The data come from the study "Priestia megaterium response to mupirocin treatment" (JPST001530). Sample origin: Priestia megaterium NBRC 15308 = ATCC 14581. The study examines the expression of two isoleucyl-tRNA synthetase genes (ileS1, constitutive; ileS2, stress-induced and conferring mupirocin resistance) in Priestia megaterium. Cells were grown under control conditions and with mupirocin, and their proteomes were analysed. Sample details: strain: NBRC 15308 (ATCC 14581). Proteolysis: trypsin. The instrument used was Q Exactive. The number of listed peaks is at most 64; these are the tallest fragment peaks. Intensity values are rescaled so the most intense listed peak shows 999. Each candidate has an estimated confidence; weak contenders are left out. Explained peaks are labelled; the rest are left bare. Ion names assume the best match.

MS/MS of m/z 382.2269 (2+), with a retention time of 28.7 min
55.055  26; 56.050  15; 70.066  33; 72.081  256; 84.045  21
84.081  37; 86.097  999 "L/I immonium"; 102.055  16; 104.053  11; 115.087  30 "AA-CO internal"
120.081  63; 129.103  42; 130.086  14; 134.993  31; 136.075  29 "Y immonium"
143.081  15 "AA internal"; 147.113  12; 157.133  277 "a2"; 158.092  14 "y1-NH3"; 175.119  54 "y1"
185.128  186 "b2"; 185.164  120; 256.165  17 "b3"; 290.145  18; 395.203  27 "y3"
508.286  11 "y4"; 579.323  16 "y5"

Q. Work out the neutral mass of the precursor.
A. 762.439 Da; that is (m/z − 1.00728) times 2.

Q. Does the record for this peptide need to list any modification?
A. No modification to report.

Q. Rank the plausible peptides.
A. LAALGYR 0.98

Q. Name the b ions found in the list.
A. b2 and b3.

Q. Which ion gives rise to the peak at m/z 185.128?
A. The ion at m/z 185.128 is b2, corresponding to the first 2 residues (LA), charge 1+.